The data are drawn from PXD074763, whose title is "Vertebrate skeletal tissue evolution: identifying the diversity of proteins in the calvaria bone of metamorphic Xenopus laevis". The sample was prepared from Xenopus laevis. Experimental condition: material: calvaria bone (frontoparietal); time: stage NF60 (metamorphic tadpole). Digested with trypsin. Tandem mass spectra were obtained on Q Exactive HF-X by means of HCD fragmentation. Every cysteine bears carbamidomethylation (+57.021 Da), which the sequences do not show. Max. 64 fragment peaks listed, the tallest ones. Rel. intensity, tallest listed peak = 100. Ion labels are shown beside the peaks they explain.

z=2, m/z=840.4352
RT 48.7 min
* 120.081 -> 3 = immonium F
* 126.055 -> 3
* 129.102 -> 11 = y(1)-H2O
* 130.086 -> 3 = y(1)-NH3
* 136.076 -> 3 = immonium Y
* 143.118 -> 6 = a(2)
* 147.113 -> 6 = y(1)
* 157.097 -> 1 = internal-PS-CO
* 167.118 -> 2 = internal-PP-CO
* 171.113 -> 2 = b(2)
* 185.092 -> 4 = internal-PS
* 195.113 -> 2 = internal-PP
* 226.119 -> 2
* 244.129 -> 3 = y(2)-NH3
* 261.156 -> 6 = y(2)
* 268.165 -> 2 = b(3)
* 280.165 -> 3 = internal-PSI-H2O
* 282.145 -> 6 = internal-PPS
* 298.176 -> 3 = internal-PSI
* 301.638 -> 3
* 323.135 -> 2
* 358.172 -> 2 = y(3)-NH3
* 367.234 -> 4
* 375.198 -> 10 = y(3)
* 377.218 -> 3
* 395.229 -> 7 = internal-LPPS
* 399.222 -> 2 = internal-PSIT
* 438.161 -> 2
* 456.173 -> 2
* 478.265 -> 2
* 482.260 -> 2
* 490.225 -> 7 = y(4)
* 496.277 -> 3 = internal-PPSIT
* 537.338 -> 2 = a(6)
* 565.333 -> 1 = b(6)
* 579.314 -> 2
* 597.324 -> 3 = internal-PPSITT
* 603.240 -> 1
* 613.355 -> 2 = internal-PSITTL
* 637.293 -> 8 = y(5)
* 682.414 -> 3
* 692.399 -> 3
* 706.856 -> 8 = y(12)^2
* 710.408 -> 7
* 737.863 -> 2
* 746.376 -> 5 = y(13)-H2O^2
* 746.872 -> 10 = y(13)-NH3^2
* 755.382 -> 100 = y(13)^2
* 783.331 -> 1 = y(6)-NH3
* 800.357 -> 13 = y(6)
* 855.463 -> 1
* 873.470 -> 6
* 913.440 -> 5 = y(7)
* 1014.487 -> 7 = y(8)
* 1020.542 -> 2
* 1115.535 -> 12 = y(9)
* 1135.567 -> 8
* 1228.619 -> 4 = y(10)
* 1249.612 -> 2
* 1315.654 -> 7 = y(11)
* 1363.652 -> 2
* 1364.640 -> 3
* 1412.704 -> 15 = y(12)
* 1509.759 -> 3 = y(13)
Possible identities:
* GLPPSITTLYFDNNK (99%)
Modified residues: none
Matched intensity: 82%
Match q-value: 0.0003